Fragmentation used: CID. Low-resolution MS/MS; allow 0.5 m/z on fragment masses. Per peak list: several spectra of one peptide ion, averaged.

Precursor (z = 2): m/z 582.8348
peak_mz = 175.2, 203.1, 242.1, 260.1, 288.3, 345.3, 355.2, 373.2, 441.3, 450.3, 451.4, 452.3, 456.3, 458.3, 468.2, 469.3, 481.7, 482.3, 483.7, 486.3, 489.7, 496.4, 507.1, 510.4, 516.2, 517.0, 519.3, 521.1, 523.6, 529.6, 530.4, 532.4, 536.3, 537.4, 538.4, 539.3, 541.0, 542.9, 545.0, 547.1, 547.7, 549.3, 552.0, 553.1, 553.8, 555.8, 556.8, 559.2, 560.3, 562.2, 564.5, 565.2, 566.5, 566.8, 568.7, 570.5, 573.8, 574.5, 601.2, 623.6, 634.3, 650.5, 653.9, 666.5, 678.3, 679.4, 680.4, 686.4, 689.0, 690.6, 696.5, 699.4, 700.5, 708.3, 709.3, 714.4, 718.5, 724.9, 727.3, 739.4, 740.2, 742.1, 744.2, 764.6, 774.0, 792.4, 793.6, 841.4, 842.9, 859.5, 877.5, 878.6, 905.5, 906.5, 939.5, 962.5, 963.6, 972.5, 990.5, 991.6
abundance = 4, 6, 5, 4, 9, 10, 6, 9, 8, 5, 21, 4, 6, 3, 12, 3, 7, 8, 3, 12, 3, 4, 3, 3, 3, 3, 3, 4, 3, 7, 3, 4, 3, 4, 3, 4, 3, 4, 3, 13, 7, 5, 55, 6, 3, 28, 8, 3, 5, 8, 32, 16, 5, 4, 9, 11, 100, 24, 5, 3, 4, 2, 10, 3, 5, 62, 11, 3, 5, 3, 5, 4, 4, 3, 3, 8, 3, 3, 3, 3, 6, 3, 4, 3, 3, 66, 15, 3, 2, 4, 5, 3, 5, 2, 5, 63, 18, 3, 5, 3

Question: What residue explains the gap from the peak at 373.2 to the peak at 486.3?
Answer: The difference is 113.1, which corresponds to leucine or isoleucine (L/I), residue mass 113.1.

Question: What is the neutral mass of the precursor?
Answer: It is 1163.655 Da, since (m/z − 1.00728) × 2 gives that value.

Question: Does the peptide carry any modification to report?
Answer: Nope.

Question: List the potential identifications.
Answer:
- TTGLLDLYLR (confidence 99%)

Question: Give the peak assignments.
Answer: 573.8 (p-18^2) | 792.4 (y6) | 962.5 (y8) | 679.4 (y5) | 564.5 (y4) | 451.4 (y3) | 963.6 (y8 isotope) | 793.6 (y6 isotope) | 468.2 (b5-18) | 486.3 (b5) | 680.4 (y5 isotope) | 345.3 (a4) | 288.3 (y2) | 373.2 (b4) | 714.4 (b7) | 203.1 (b2) | 355.2 (b4-18) | 242.1 (b3-18) | 877.5 (b8) | 990.5 (b9) | 905.5 (y7) | 260.1 (b3) | 859.5 (b8-18) | 452.3 (y3 isotope) | 991.6 (b9 isotope) | 972.5 (b9-18) | 469.3 (b5-18 isotope) | 878.6 (b8 isotope) | 906.5 (y7 isotope)

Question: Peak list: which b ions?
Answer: b2, b3, b4, b5, b7, b8 and b9.